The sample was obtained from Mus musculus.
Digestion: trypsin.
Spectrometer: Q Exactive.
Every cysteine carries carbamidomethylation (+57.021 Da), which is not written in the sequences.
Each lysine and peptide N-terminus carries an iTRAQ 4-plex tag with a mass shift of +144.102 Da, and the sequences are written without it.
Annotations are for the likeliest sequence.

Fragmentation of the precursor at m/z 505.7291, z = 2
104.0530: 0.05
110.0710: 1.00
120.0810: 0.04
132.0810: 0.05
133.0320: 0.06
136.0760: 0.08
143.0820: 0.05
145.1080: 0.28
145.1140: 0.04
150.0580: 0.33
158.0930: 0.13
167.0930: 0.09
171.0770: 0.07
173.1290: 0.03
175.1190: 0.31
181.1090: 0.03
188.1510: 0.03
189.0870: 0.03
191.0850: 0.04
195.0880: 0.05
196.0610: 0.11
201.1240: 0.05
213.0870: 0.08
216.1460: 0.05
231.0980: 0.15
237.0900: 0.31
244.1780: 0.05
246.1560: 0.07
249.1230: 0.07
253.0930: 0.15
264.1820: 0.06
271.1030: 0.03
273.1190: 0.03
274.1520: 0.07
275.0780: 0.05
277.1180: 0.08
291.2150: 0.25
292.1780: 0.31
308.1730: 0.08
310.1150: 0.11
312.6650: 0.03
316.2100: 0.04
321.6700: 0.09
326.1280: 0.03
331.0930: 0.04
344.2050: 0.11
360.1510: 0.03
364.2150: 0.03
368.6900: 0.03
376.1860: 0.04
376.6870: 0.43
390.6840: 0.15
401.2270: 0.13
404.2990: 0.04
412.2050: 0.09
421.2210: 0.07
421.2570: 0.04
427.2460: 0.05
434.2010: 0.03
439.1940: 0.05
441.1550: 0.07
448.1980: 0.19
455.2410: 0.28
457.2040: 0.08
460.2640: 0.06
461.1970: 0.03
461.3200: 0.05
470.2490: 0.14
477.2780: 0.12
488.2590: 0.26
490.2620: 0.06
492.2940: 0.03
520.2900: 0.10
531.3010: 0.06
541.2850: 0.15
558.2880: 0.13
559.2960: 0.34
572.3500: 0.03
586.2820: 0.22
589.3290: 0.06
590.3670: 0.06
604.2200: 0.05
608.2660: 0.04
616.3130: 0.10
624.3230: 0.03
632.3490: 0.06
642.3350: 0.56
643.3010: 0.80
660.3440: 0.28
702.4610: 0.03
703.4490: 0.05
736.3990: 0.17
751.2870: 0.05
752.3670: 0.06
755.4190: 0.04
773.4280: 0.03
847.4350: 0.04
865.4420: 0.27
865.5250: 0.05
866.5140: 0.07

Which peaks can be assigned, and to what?
- y_2, 231.0980
- b_1, 292.1780
- b_2, 455.2410
- b_3, 586.2820
- b_4, 643.3010
- b_5²⁺, 390.6840
- b_6²⁺, 448.1980
- y_2-H2O, 213.0870
- b_6-H2O²⁺, 439.1940
- a_1, 264.1820
- a_2, 427.2460
- a_3, 558.2880
- internal GHD, 310.1150
- internal MGH, 326.1280
- internal MGHD, 441.1550
- M immonium, 104.0530
- H immonium, 110.0710
- F immonium, 120.0810
- Y immonium, 136.0760
- cleaved tag, 145.1080

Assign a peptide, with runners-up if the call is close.
FYMGHDP (confidence 0.98)

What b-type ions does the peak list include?
b1, b2, b3, b4, b5 and b6.